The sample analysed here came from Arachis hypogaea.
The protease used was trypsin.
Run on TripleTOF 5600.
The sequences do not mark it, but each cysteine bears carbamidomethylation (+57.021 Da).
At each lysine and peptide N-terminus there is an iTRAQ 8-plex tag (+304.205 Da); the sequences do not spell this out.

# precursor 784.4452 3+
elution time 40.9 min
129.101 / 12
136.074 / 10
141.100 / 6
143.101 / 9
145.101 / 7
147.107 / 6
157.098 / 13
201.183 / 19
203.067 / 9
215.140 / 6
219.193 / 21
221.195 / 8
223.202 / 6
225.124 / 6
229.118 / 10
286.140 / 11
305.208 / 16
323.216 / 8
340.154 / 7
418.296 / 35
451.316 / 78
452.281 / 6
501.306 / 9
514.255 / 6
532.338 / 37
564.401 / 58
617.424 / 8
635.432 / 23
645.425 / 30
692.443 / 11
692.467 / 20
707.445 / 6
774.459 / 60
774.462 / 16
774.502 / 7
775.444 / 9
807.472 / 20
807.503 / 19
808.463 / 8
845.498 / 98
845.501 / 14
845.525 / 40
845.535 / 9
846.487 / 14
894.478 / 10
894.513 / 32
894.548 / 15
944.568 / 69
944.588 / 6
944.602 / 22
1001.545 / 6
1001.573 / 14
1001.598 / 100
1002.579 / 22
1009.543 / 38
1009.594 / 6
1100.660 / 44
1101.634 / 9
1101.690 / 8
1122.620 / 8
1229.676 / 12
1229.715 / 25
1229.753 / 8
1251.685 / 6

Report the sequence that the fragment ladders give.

Precursor at m/z 784.4452 and 3+, hence neutral mass 2350.314 Da.

We read the y series from the C-terminus, starting from water plus a proton (19.018):
y1 451.316: +432.298 = K(+304.21)
y2 564.401: +113.085 = L/I
y3 635.432: +71.031 = A
y4 692.467: +57.035 = G
y5 807.503: +115.036 = a mass that would fit D
y7 1009.543: +202.040 = a gap that fits D + S (order open)
y8 1122.620: +113.077 = L/I
End of the y ladder to MH+: 1228.70 = unidentified residues

Start at 1.007 (a proton) and follow the b series from the N-terminus:
b1 418.296: +417.289 = L/I with the terminal +304.21
b2 532.338: +114.042 = N
b3 645.425: +113.087 = L/I
b4 774.462: +129.037 = E
b5 845.501: +71.039 = A
b6 944.568: +99.067 = V
b7 1001.598: +57.030 = G
b8 1100.660: +99.062 = V
b9 1229.715: +129.055 = E

These steps get as far as LNLEAVGVEL<202.040><115.036>GALK, leaving the gaps open. Any L could be I.

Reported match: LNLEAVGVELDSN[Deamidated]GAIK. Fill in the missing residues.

- DS: calculated 202.059, observed 202.040
- N[Deamidated]: calculated 115.027, observed 115.036
The peptide's calculated mass is 2350.321 Da.

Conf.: 0.98
Annotated peaks: 129.101 is int. VG-CO, 157.098 is int. VG, 203.067 is int. DS, 229.118 is int. VE, 286.140 is int. GVE, 418.296 is b_1, 451.316 is y_1, 532.338 is b_2, 564.401 is y_2, 617.424 is a_3, 635.432 is y_3, 645.425 is b_3, 692.467 is y_4, 774.462 is b_4, 807.503 is y_5, 845.501 is b_5, 894.513 is y_6, 944.568 is b_6, 1001.598 is b_7, 1009.543 is y_7, 1100.660 is b_8, 1122.620 is y_8, 1229.715 is b_9, 1251.685 is y_9